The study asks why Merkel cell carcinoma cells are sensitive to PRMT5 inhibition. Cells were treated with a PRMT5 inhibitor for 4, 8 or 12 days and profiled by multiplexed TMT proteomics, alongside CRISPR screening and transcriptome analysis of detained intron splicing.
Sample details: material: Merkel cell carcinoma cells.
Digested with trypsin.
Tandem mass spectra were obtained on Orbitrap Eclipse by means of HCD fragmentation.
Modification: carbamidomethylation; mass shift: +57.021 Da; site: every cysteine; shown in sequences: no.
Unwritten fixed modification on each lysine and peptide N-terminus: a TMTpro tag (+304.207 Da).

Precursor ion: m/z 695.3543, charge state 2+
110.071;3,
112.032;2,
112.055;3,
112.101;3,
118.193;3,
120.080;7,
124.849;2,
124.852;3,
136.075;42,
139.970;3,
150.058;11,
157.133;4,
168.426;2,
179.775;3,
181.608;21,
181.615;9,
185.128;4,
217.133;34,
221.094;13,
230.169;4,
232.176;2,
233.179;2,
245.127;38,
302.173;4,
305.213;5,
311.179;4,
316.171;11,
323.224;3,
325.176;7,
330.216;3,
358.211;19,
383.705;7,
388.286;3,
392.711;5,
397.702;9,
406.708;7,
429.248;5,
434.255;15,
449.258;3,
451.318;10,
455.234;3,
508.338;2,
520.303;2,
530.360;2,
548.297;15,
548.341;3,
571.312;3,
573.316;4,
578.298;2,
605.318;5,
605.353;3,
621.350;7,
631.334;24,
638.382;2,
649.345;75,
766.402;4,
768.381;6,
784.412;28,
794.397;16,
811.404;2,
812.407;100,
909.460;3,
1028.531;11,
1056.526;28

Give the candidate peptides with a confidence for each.
1. ENTYPFLAM: 99%

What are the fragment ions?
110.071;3 none,
112.032;2 none,
112.055;3 none,
112.101;3 none,
118.193;3 none,
120.080;7 Imm-F,
124.849;2 none,
124.852;3 none,
136.075;42 Imm-Y,
139.970;3 none,
150.058;11 y1,
157.133;4 int(LA-28),
168.426;2 none,
179.775;3 none,
181.608;21 none,
181.615;9 none,
185.128;4 int(LA),
217.133;34 int(PF-28),
221.094;13 y2,
230.169;4 none,
232.176;2 none,
233.179;2 none,
245.127;38 int(PF),
302.173;4 none,
305.213;5 intact tag,
311.179;4 none,
316.171;11 none,
323.224;3 none,
325.176;7 none,
330.216;3 none,
358.211;19 int(PFL),
383.705;7 none,
388.286;3 none,
392.711;5 none,
397.702;9 none,
406.708;7 none,
429.248;5 int(PFLA),
434.255;15 b1,
449.258;3 none,
451.318;10 none,
455.234;3 none,
508.338;2 none,
520.303;2 a2,
530.360;2 none,
548.297;15 b2,
548.341;3 none,
571.312;3 none,
573.316;4 none,
578.298;2 y5,
605.318;5 none,
605.353;3 none,
621.350;7 a3,
631.334;24 b3-18,
638.382;2 none,
649.345;75 b3,
766.402;4 none,
768.381;6 none,
784.412;28 a4,
794.397;16 b4-18,
811.404;2 none,
812.407;100 b4,
909.460;3 b5,
1028.531;11 a6,
1056.526;28 b6

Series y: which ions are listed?
y1, y2 and y5.

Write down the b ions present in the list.
b1, b2, b3, b4, b5 and b6.